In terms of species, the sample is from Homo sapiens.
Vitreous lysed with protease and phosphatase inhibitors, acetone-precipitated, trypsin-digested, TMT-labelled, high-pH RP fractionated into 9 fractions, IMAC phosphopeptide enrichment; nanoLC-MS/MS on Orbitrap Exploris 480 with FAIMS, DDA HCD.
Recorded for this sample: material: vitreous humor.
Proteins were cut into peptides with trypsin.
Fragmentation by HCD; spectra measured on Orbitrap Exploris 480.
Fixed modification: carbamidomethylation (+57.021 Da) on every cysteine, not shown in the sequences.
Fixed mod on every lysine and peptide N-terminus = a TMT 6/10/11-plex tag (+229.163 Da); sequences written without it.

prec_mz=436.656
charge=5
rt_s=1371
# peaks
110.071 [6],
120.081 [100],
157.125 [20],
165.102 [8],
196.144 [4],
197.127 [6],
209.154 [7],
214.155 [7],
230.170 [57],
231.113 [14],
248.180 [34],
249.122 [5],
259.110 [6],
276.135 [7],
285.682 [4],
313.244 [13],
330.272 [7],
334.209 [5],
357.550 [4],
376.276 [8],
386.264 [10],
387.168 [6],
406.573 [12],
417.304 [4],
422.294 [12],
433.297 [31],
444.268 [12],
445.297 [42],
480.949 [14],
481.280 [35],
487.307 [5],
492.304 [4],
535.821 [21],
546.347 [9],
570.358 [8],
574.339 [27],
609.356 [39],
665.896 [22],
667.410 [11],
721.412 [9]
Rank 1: SKEFQLFSSPHGK, 25% / KAFW(diox)GHLAHAHGK, 15% / something else, 60%
More than one sequence is compatible with the scan.
Observed mass: 2178.244 Da
Ions assigned (best match): 110.071 = Imm-H; 120.081 = Imm-F; 230.170 = intact tag; 285.682 = y3(2+); 334.209 = y4(2+); 376.276 = y1; 433.297 = y2; 570.358 = y3; 667.410 = y4